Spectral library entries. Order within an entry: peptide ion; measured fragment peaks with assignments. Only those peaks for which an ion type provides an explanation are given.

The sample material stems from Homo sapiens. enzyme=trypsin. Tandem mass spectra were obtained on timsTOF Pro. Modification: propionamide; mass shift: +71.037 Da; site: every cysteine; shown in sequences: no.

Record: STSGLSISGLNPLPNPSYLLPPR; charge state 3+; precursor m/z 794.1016
mass=1153.64;height=1000 <y10> | mass=1017.52;height=859 <b11> | mass=942.54;height=354 <y8> | mass=903.48;height=216 <b10> | mass=790.39;height=101 <b9> | mass=758.45;height=146 <y6> |
mass=733.38;height=102 <b8> | mass=646.35;height=104 <b7> | mass=628.34;height=204 <b7-H2O> | mass=595.39;height=214 <y5> | mass=577.32;height=751 <y10^2> | mass=533.26;height=196 <b6> |
mass=482.31;height=163 <y4> | mass=471.78;height=136 <y8^2> | mass=446.23;height=169 <b5> | mass=428.21;height=210 <b5-H2O> | mass=418.23;height=102 <a5> | mass=369.22;height=348 <y3>
Probability correct: 0.99

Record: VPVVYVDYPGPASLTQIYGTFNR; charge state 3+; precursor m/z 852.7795
mass=1099.55;height=329 <y9> | mass=1089.56;height=433 <b10> | mass=998.51;height=541 <y8> | mass=935.49;height=614 <b8> | mass=870.45;height=613 <y7> | mass=802.41;height=129 <y15-H2O^2> |
mass=772.42;height=286 <b7> | mass=757.36;height=1000 <y6> | mass=734.39;height=291 <y13^2> | mass=657.40;height=173 <b6> | mass=650.34;height=87 <y11^2> | mass=594.30;height=822 <y5> |
mass=558.33;height=110 <b5> | mass=537.28;height=81 <y4> | mass=477.24;height=79 <int. VYVD>
Probability correct: 0.98